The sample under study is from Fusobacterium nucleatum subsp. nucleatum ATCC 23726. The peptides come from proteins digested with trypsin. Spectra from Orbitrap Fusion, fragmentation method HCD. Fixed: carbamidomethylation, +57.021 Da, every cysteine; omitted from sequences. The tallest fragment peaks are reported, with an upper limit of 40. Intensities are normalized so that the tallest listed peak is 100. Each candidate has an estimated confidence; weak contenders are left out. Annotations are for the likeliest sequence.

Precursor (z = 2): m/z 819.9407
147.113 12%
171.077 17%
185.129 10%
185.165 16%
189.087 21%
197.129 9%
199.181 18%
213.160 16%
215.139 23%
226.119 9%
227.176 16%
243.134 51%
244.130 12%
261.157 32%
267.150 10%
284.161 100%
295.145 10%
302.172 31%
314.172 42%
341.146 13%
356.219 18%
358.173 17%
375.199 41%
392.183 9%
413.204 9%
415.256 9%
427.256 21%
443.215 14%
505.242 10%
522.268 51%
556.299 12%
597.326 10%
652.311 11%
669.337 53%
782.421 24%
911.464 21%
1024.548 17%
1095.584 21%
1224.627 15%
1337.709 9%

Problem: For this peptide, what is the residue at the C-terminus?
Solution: Lysine (K)

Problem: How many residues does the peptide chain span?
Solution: Peptide length = 14 residues.

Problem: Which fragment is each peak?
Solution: b_3-H2O = 284.161; y_5 = 669.337; y_4 = 522.268; int(LE) = 243.134; int(LEA) = 314.172; y_3 = 375.199; y_2 = 261.157; b_3 = 302.172; y_6 = 782.421; int(TI) = 215.139; int(ILEA) = 427.256; y_7 = 911.464; b_2 = 189.087; y_9 = 1095.584; int(ILE) = 356.219; int(IL-CO) = 199.181; b_2-H2O = 171.077; y_3-NH3 = 358.173; y_8 = 1024.548; int(IL) = 227.176; y_10 = 1224.627; int(EALE) = 443.215; y_1 = 147.113; y_2-NH3 = 244.130; y_5-NH3 = 652.311; int(AL) = 185.129; int(FF-CO) = 267.150; int(FF) = 295.145; y_4-NH3 = 505.242; b_6-H2O = 597.326; int(TI-H2O) = 197.129; b_4 = 415.256; y_11 = 1337.709

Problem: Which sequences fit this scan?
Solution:
1) STILEALEIFFNNK 0.99

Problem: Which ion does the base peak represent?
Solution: m/z 284.161 = b_3-H2O; the first 3 residues (STI), charge 1+ after loss of water.

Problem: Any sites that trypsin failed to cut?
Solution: It has none.

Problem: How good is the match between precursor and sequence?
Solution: The deviation from the calculated m/z of 819.9405 is +0.2 ppm.